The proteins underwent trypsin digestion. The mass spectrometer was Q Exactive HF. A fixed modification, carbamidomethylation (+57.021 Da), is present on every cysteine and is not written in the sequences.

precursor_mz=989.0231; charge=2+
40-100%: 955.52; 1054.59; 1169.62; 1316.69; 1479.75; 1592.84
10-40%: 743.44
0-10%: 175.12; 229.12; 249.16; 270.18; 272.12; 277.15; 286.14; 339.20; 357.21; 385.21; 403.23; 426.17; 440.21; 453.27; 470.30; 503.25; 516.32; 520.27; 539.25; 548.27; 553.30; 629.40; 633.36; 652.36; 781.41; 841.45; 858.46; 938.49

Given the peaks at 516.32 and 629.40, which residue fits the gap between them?
Gap of 113.08 observed, consistent with residue mass 113.08 for leucine or isoleucine (L/I).

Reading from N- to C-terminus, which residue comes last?
Residue: arginine (R).

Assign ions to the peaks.
175.12 is y1, 229.12 is b2, 249.16 is internal LY-CO, 270.18 is internal GVL, 272.12 is internal DGV, 277.15 is internal LY, 286.14 is b3, 357.21 is a4, 385.21 is b4, 403.23 is y3, 426.17 is internal YFD, 440.21 is internal PDNI, 516.32 is y4, 539.25 is internal LYFD, 553.30 is internal PDNIL, 629.40 is y5, 743.44 is y6, 858.46 is y7, 938.49 is y8-NH3, 955.52 is y8, 1054.59 is y9, 1169.62 is y10, 1316.69 is y11, 1479.75 is y12, 1592.84 is y13

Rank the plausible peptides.
LDGVLYFDVPDNILVER - 0.99

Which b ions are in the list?
b2, b3 and b4.

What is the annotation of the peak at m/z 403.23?
mz=403.23; ion=y3; description=the last 3 residues (VER), charge 1+